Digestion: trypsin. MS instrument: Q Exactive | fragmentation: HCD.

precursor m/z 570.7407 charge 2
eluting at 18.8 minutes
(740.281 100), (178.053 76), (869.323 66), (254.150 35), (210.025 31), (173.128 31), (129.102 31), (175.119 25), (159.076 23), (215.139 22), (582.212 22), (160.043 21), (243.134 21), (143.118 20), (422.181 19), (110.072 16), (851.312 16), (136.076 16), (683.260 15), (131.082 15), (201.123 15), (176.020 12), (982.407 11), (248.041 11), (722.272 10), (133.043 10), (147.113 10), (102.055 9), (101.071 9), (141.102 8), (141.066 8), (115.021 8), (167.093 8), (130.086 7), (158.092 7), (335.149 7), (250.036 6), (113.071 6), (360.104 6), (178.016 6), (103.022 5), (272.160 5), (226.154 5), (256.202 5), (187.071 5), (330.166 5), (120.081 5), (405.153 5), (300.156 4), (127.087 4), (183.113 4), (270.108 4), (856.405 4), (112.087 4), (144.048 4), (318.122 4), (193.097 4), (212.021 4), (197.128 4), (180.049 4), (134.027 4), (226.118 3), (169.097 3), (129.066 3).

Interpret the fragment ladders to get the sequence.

The precursor ion (m/z 570.7407, charge 2+) has a neutral mass of 1139.467 Da.

y ladder as read from the C-terminus, with water plus a proton (19.018) as the base:
y1 175.119: +156.101 = R
y2 335.149: +160.030 = C(+57.02)
y3 422.181: +87.032 = S
y4 582.212: +160.031 = C(+57.02)
y5 683.260: +101.048 = T
y6 740.281: +57.021 = G
y7 869.323: +129.042 = E
y8 982.407: +113.084 = L/I
Interval from the last y ion to the full peptide (MH+): 158.07 = perhaps A + S, or G + T (order unknown)

b-ion ladder, read starting at the N-terminus, from a single proton (1.007):
b2 159.076: +158.069 = perhaps A + S, or G + T (order unknown)
b3 272.160: +113.084 = L/I

Partial sequence: <gap 158.069>LEGTC[+57.0215]SC[+57.0215]R. L is written for L/I.

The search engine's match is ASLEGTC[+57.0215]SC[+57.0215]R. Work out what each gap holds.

158.069 = AS (calculated 158.069)
Whole peptide: calculated 1139.470 Da, measured 1139.467.

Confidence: very high
Fragment assignments:
102.055	imm. E
112.087	imm. R-NH3
131.082	a2
133.043	imm. C(cam)
141.066	b2-H2O
158.092	y1-NH3
159.076	b2
173.128	int SL-CO
175.119	y1
183.113	int SL-H2O
187.071	int EG
201.123	int SL
215.139	int LE-CO
243.134	int LE
254.150	b3-H2O
272.160	b3
300.156	int LEG
318.122	y2-NH3
330.166	int SLE
335.149	y2
405.153	y3-NH3
422.181	y3
582.212	y4
683.260	y5
722.272	y6-H2O
740.281	y6
851.312	y7-H2O
869.323	y7
982.407	y8